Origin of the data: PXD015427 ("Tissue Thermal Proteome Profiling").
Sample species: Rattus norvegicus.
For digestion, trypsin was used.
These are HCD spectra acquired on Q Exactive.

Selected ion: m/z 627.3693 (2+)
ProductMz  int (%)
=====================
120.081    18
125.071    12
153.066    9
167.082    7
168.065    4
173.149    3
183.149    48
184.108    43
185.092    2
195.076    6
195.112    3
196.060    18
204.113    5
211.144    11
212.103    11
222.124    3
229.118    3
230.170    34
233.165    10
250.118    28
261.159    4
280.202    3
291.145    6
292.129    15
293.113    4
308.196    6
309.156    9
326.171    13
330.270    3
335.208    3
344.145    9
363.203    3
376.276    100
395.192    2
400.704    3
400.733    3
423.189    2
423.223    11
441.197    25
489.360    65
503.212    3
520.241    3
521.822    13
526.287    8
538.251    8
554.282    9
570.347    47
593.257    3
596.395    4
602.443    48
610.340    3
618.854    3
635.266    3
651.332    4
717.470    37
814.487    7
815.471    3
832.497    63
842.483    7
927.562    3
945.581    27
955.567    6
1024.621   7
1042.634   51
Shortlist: {"NPPIDDLIK[TMT6plex]": "99%"}
Formula: C54[13C]4H97N12[15N]O17; Intensity explained: 80%; Cleavages seen: 8 of 8; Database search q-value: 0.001
Marked peaks:
mz,ion
376.276,y1
489.360,y2
602.443,y3
717.470,y4
832.497,y5
945.581,y6
1042.634,y7
521.822,y7^2
570.347,y8^2
212.103,b2
309.156,b3
814.487,y5-18
815.471,y5-17
927.562,y6-18
1024.621,y7-18
195.076,b2-17
291.145,b3-18
292.129,b3-17
520.241,b5-17
635.266,b6-17
184.108,a2
618.854,prec-17^2
183.149,internal PI-28
195.112,internal PP
211.144,internal PI
229.118,internal ID
308.196,internal PPI
326.171,internal PID
344.145,internal IDD
423.223,internal PPID
441.197,internal PIDD
538.251,internal PPIDD
554.282,internal PIDDL
651.332,internal PPIDDL
230.170,intact tag